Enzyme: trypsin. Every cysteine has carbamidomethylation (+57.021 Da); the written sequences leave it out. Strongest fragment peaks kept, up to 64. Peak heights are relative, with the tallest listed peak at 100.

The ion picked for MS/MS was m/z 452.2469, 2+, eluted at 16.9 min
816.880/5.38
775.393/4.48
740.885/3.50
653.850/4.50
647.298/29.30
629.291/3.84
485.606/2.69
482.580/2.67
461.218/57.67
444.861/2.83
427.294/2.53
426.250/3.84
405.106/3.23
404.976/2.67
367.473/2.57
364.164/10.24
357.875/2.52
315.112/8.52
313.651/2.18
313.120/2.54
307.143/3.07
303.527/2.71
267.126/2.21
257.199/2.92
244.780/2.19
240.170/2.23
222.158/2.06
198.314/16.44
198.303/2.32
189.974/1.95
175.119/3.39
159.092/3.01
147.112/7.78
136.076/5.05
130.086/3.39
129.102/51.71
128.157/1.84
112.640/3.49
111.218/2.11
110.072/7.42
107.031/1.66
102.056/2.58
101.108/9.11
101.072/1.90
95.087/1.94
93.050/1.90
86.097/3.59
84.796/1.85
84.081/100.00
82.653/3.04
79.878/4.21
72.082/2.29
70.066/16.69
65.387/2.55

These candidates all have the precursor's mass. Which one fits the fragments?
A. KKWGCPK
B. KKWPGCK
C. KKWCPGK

B = KKWPGCK.

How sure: 0.99
Identified fragments:
| m/z | ion |
|---|---|
| 147.112 | y1 |
| 307.143 | y2 |
| 364.164 | y3 |
| 461.218 | y4 |
| 647.298 | y5 |
| 775.393 | y6 |
| 257.199 | b2 |
| 129.102 | y1-18 |
| 130.086 | y1-17 |
| 240.170 | b2-17 |
| 426.250 | b3-17 |
| 101.108 | a1 |
| 315.112 | PGC internal |
| 70.066 | immonium P |
| 84.081 | immonium K-17 |
| 159.092 | immonium W |